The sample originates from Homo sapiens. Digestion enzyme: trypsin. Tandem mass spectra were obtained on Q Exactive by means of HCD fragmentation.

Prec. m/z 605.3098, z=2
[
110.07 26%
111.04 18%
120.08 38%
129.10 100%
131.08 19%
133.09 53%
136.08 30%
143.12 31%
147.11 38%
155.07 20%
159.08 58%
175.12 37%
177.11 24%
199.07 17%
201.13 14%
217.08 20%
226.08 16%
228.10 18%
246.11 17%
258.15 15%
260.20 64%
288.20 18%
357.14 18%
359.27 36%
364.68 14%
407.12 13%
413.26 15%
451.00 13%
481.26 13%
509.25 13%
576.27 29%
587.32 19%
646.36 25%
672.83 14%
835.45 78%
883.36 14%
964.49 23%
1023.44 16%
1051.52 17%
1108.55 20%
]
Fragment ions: imm F at 120.08 | y1-H2O at 129.10 | a2 at 131.08 | y1 at 147.11 | b2 at 159.08 | int(SE-H2O) at 199.07 | int(SE) at 217.08 | b3-H2O at 228.10 | b3 at 246.11 | y2 at 260.20 | b4-H2O at 357.14 | y3 at 359.27 | y7 at 835.45 | y8 at 964.49 | y9 at 1051.52 | y10 at 1108.55
Possible identities:
1. TGSEN[+0.9840]DFVVLK, 90%
Mods: deamidation on N5
Matched intensity: 54%
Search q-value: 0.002
Protein: Keratin, type II cytoskeletal 1b (KRT77, Q7Z794)
Taxon: Homo sapiens
Neutral mass: 1208.605 Da